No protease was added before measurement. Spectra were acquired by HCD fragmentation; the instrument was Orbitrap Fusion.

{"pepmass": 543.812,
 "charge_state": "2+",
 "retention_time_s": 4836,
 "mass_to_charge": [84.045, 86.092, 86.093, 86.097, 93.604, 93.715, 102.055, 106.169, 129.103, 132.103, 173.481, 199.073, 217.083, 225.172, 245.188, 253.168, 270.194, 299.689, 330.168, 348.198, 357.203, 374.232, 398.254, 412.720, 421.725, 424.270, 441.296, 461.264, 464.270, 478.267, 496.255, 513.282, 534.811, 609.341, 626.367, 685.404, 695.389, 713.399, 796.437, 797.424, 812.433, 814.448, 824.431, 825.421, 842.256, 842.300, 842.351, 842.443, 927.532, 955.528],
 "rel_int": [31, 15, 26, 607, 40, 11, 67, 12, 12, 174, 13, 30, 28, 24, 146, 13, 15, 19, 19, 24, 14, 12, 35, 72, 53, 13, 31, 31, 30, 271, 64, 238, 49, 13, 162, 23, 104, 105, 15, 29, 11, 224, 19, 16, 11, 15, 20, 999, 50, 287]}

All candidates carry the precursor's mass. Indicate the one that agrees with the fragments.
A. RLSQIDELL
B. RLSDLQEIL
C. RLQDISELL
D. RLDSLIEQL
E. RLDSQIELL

The answer is C, RLQDISELL. Matched ions (b and y): 11 for A, 10 for B, 14 for C, 4 for D and 10 for E.

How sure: 90%
Not ruled out: RLDQLSEII - 5%
Peaks accounted for, assuming the first:
m/z 84.045: Imm-E-H2O
m/z 86.097: Imm-L/I
m/z 102.055: Imm-E
m/z 132.103: y1
m/z 199.073: SE-H2O internal
m/z 217.083: SE internal
m/z 245.188: y2
m/z 253.168: b2-NH3
m/z 270.194: b2
m/z 330.168: ISE internal
m/z 348.198: b6-H2O²⁺
m/z 357.203: b6²⁺
m/z 374.232: y3
m/z 398.254: b3
m/z 412.720: b7-H2O²⁺
m/z 421.725: b7²⁺
m/z 461.264: y4
m/z 478.267: b8²⁺
m/z 496.255: b4-NH3
m/z 513.282: b4
m/z 534.811: p-H2O²⁺
m/z 609.341: b5-NH3
m/z 626.367: b5
m/z 685.404: a6
m/z 695.389: b6-H2O
m/z 713.399: b6
m/z 814.448: a7
m/z 824.431: b7-H2O
m/z 825.421: b7-NH3
m/z 842.443: b7
m/z 927.532: a8
m/z 955.528: b8